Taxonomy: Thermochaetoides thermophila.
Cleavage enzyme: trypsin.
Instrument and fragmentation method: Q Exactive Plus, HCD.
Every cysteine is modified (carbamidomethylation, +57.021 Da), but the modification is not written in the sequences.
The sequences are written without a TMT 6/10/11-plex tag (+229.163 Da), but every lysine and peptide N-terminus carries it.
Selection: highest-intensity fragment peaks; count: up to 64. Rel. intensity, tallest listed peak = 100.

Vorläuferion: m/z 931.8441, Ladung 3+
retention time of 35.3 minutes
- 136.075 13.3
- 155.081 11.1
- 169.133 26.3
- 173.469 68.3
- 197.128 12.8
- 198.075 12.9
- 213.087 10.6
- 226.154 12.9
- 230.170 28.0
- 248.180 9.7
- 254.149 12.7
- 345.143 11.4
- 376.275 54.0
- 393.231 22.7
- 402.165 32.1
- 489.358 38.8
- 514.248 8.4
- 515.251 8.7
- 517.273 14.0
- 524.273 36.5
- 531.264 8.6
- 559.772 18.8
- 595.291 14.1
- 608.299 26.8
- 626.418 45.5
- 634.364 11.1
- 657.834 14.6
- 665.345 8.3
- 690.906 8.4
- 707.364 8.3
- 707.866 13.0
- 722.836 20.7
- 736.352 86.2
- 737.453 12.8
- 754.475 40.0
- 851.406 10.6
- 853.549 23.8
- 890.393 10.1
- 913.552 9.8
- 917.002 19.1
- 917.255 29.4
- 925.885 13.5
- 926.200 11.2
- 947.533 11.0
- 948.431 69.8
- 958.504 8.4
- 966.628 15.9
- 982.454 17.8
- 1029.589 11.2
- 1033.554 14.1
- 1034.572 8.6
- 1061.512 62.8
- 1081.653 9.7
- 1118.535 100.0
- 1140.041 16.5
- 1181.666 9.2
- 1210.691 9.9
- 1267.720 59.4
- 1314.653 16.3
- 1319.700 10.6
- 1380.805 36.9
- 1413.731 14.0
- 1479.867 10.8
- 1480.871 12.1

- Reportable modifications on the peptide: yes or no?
  None to report.

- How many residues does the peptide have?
  21 residues long.

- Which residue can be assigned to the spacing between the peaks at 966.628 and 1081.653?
  Difference 115.025, in line with aspartate (D) (residue mass 115.027).

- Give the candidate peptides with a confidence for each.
  YMPDPDLGPVVIGEDLVQHLK
Estimated confidence: 0.99
Alternatives: none

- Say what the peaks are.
    1118.535 b8
  736.352 b4
  948.431 b6
  1061.512 b7
  1267.720 y9
  376.275 y1
  626.418 y3
  754.475 y4
  489.358 y2
  1380.805 y10
  524.273 b2
  230.170 whole tag
  169.133 PV-CO internal
  853.549 y5
  393.231 b1
  1314.653 b10
  966.628 y6
  1413.731 b11
  136.075 imm Y
  197.128 PV internal
  737.453 y4-NH3
  254.149 GPV internal
  1480.871 y11 iso1
  1029.589 y17^2+
  155.081 GP internal
  634.364 y9^2+
  1479.867 y11
  213.087 PD internal
  1210.691 y8
  1081.653 y7
  690.906 y10^2+

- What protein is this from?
  Glutamyl-tRNA(Gln) amidotransferase subunit B, mitochondrial (CTHT_0000490, G0RXV1, Chaetomium thermophilum), residues 370 to 390.

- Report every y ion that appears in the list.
  y1, y2, y3, y4, y5, y6, y7, y8, y9, y10, y11 and y17.

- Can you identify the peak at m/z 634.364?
  m/z 634.364: y9^2+, the last 9 residues (GEDLVQHLK), charge 2+.